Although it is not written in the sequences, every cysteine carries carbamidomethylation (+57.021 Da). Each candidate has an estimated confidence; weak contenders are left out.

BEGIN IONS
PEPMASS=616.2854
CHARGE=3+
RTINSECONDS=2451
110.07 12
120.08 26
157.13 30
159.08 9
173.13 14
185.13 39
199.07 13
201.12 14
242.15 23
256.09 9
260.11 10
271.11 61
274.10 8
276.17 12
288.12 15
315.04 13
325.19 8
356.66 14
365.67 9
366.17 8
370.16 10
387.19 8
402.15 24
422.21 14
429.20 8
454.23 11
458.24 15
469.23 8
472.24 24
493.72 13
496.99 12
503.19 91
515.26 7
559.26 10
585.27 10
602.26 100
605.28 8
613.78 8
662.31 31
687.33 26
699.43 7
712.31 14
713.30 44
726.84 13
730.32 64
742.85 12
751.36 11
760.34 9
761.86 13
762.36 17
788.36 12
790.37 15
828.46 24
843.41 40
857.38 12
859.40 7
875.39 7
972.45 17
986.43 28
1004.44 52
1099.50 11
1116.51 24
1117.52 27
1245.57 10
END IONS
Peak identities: 110.07: imm H, 157.13: a2, 159.08: AS internal, 173.13: VT-CO internal, 185.13: b2, 201.12: VT internal, 242.15: LQ internal, 256.09: GSE-H2O internal, 260.11: MQ internal, 271.11: y2, 274.10: GSE internal, 288.12: SAE internal, 325.19: b4-H2O, 356.66: y6-H2O++, 365.67: y6++, 370.16: TMH internal, 387.19: GSEL internal, 402.15: y3, 422.21: y7++, 454.23: b5-H2O, 469.23: VTMH internal, 472.24: b5, 503.19: y4, 585.27: b6-H2O, 602.26: y5, 613.78: y11-H2O++, 712.31: y6-H2O, 713.30: y6-NH3, 730.32: y6, 788.36: b8, 843.41: y7, 857.38: b9-H2O, 875.39: b9, 972.45: y8, 986.43: b10-H2O, 1004.44: b10, 1116.51: y10, 1117.52: b11
Likeliest peptide: LASAEMQGSELQVTMHD
Confidence: 0.99
Could also be: n/a
Mods: none
Chemical formula: C75H123N21O29S2
Matched intensity: 73%
Source protein: Basal cell adhesion molecule (BCAM, P50895)
Protein positions: 78-94
Taxon: Homo sapiens
Observed mass: 1845.834 Da

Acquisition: The sample derives from Homo sapiens. Fragmentation was done with HCD.